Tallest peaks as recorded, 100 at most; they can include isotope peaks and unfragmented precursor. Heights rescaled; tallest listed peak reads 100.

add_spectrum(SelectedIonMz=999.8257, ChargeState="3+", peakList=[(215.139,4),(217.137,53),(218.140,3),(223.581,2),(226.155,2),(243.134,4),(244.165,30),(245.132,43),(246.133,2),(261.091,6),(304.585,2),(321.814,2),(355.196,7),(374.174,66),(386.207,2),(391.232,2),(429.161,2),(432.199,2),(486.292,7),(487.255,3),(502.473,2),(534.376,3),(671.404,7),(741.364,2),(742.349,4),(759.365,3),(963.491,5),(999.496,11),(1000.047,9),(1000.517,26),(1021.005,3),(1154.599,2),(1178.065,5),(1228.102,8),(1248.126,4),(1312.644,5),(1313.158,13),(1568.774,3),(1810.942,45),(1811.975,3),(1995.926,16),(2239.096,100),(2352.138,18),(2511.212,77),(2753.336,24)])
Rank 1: LMELGTNPTDDPARWEQESGVGKLEPK
Conf.: 0.90
Modified residues: none | Chemical formula: C129H205N35O45S | Share of listed intensity explained: 80% | Backbone bonds with an ion: 10 of 26 | From protein: Putative ferritin, Dps family protein (dps5, A0A060HW00) | Taxon: Nitrososphaera viennensis | Measured neutral mass: 2996.455 Da | Order not shown by the fragments: L1-M2, G5-N7, P8-T9, P12-V21, G22-K23, L24-E25, P26-K27
Fragment assignments: 215.14 [internal EL-CO], 217.14 [a2], 218.14 [a2 iso1], 226.16 [y2-H2O], 243.13 [internal EL], 244.17 [y2], 245.13 [b2], 246.13 [b2 iso1], 261.09 [internal ME], 355.20 [y3-H2O], 374.17 [b3], 429.16 [internal PTDD], 486.29 [y4], 487.26 [b4], 671.40 [y6], 741.36 [b7-H2O], 742.35 [b7-NH3], 759.37 [b7], 963.49 [y17 2+], 1021.01 [y18 2+], 1154.60 [y11-NH3], 1312.64 [y24 2+], 1810.94 [y16], 2239.10 [y20], 2511.21 [y23], 2753.34 [y25]

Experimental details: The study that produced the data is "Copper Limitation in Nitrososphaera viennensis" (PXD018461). The sample under study is from Nitrososphaera viennensis EN76. The sample: strain: EN76; material: cells; treatment: copper limitation (TETA chelator); time: 13 days; extract: TRIzol protein extract. The protease used was trypsin. Mass spectrometer used: Q Exactive Plus. The peak lists were processed by MaxQuant, which moves fragments of known charge to their 1+ m/z.